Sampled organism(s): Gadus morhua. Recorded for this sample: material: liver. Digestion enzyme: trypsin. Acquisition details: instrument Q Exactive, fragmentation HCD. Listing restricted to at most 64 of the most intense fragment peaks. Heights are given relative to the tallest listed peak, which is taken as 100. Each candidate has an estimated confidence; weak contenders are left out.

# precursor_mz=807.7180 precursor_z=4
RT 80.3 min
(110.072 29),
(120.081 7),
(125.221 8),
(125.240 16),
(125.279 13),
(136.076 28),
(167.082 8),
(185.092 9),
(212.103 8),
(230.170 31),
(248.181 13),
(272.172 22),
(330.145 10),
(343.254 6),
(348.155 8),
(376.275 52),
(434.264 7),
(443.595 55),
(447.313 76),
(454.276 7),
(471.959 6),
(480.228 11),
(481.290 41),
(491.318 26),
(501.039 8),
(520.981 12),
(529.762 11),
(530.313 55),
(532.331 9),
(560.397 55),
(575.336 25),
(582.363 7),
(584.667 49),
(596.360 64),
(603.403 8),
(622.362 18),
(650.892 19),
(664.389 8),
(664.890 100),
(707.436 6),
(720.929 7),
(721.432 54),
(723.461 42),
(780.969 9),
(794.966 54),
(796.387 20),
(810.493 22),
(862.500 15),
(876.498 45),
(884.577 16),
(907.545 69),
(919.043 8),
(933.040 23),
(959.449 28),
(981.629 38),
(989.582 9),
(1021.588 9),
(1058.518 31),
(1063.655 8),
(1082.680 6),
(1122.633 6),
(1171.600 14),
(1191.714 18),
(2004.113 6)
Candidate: (+229.16)-K(+229.16)LEAYQHLFYLLQTNPSYLAK(+229.16)
Conf.: 0.99
PTMs: a TMT 6/10/11-plex tag on the N-terminus, a TMT 6/10/11-plex tag on K1 and a TMT 6/10/11-plex tag on K21 | Theoretical neutral mass: 3226.8363 Da | Bond coverage: 16 of 20 | Protein match: IQ motif containing GTPase activating protein 2 (IQGAP2, A0A8C5AXI6) | Protein positions: 978-998 | Residues the ladder does not order: K1-Y5
Fragment matches: 110.07 -> Imm-H, 120.08 -> Imm-F, 136.08 -> Imm-Y, 167.08 -> internal-PS-18, 185.09 -> internal-PS, 212.10 -> internal-NP, 230.17 -> tag ion, 330.15 -> internal-PSY-18, 348.16 -> internal-PSY, 376.28 -> y(1), 443.60 -> b(7)(3+), 447.31 -> y(2), 454.28 -> y(6)(2+), 481.29 -> b(8)(3+), 530.31 -> b(9)(3+), 532.33 -> b(5)(2+), 560.40 -> y(3), 584.67 -> b(10)(3+), 596.36 -> b(6)(2+), 622.36 -> b(11)(3+), 664.89 -> b(7)(2+), 721.43 -> b(8)(2+), 723.46 -> y(4), 794.97 -> b(9)(2+), 810.49 -> y(5), 876.50 -> b(10)(2+), 907.55 -> y(6), 933.04 -> b(11)(2+), 989.58 -> b(12)(2+), 1021.59 -> y(7), 1063.66 -> b(5), 1122.63 -> y(8), 1191.71 -> b(6)